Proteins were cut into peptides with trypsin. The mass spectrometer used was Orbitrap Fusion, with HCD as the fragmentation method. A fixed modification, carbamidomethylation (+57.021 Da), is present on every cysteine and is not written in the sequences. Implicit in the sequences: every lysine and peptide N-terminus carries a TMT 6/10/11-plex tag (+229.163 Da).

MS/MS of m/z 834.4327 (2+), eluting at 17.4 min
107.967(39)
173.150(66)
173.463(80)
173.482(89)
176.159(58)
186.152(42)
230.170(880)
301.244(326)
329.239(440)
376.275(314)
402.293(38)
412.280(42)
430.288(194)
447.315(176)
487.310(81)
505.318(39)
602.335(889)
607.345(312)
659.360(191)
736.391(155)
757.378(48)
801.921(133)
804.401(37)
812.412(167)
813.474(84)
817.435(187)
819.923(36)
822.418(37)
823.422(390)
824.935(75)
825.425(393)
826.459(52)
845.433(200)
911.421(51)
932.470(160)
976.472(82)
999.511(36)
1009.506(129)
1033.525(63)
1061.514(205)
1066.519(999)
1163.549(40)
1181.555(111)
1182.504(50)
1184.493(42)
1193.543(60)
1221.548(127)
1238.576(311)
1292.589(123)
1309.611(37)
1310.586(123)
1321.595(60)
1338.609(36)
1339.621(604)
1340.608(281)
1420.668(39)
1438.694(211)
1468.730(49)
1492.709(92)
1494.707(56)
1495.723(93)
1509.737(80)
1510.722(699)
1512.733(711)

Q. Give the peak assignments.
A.
y1: 376.275
y2: 447.315
y3: 607.345
y4: 736.391
y5: 823.422
y6: 1009.506
y7: 1066.519
y8: 1181.555
y9: 1238.576
y10: 1339.621
b1: 329.239
b2: 430.288
b3: 487.310
b4: 602.335
b5: 659.360
b6: 845.433
b7: 932.470
b8: 1061.514
b9: 1221.548
b10: 1292.589
y8-H2O: 1163.549
y10-H2O: 1321.595
b2-H2O: 412.280
a1: 301.244
a2: 402.293
a8: 1033.525
a9: 1193.543
p-H2O++: 825.425
intact tag: 230.170

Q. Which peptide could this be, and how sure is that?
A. VTGDGWSECAK
Certainty: 0.90
Next best: -

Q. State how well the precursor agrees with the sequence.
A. +7.1 ppm, based on a calculated m/z of 834.4268.

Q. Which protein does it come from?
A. procollagen-proline 4-dioxygenase (CHLRE_03g160200v5, A8J7D3), residues 187 to 197.

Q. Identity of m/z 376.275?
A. m/z 376.275 is y1: the last residue (K), charge 1+.

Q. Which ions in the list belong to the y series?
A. y1, y2, y3, y4, y5, y6, y7, y8, y9 and y10.